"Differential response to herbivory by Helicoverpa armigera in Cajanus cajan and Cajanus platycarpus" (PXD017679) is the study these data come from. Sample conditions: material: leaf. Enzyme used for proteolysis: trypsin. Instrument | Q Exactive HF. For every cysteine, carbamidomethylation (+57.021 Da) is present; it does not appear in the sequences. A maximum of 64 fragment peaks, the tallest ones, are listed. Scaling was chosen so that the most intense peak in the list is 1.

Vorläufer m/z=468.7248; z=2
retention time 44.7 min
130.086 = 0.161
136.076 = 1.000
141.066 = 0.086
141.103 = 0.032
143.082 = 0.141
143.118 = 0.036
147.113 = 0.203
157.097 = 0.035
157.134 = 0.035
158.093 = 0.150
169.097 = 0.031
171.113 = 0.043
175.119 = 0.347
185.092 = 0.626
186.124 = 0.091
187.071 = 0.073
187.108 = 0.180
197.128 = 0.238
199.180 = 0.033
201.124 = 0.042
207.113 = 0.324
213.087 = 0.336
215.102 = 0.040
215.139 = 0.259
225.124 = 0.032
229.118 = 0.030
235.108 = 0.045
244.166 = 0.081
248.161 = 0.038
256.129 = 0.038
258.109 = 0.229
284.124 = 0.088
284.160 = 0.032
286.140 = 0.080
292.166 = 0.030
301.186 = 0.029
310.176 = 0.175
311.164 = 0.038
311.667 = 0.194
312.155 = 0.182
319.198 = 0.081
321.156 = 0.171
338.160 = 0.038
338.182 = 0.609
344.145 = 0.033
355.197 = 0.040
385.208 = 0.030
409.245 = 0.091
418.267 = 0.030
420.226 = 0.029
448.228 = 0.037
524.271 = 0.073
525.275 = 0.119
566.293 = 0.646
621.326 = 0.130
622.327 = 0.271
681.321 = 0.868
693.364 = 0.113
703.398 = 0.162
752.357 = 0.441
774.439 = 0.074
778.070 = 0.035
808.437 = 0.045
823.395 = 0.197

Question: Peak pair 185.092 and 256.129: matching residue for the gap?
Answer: Observed 71.037, residue mass 71.037, matched to alanine (A).

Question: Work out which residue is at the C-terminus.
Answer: Residue: arginine (R).

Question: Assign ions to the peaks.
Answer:
175.119 → y1+ +R
338.182 → y2+ +Y
566.293 → y4+ +VE
681.321 → y5+ +D
752.357 → y6+ +A
823.395 → y7+ +A
185.092 → b2+ +[+42.0106]-AA
256.129 → b3+ +A
158.093 → y1-NH3+
321.156 → y2-NH3+
157.097 → a2+
143.082 → int(AA)
187.071 → int(AD)
187.108 → int(DV-CO)
201.124 → int(VE-CO)
215.102 → int(DV)
229.118 → int(VE)
258.109 → int(AAD)
286.140 → int(ADV)
344.145 → int(DVE)
136.076 → Y immonium

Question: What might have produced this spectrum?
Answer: [+42.0106]-AAADVEYR
How sure: very strong, 99%
Looks chimeric with: YAGLDVATK [z=2] - y1+ 147.113, b2+ 235.108, y2+ 248.161, y3+ 319.198, y4+ 418.267, y7+ 703.398, y8+ 774.439